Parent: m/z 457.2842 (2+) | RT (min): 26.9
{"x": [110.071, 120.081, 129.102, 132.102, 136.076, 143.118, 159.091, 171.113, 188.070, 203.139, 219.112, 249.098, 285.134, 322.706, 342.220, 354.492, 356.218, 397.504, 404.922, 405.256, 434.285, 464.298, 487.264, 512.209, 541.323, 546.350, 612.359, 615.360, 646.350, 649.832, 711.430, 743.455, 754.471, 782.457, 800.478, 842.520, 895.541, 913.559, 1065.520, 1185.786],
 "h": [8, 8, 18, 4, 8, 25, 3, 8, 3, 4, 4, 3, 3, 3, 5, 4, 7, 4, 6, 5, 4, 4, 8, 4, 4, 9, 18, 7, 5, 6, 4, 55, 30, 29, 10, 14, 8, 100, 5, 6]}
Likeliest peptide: AVKKHFAL, probability 99%
Modified residues: none
Calculated mass: 912.5545 Da
Error: -0.7 ppm
Matched intensity: 59%
Backbone bonds with an ion: 6 of 7
Protein match: Alpha-mannosidase 2 (MAN2A1, Q16706)
Location: 317-324
Protein's organism: Homo sapiens
Precursor neutral mass: 912.554 Da
Fragment assignments: imm H (110.071), imm F (120.081), y1 (132.102), a2 (143.118), b2 (171.113), y2 (203.139), FA internal (219.112), HF internal (285.134), b6++ (356.218), y4 (487.264), KKHF internal (541.323), b5-H2O (546.350), y5 (615.360), b6 (711.430), y6 (743.455), y7 (842.520), p (913.559)

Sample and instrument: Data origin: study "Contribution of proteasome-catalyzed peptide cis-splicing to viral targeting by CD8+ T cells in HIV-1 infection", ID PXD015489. The sample was prepared from Homo sapiens. Cells lysed, HLA-I complexes immunoprecipitated with W6/32, peptides acid-eluted, RP-HPLC fractionated (odd/even pools without beta2-microglobulin), label-free LC-MS/MS on Orbitrap Fusion Lumos with de novo sequencing. The sample: strain: C8166; material: T cell line cells; treatment: HIV-1 IIIB infection; extract: HLA class I-bound peptides (W6/32 immunoprecipitation). The peptides were not produced by a protease digestion step. Instrument = Orbitrap Fusion Lumos.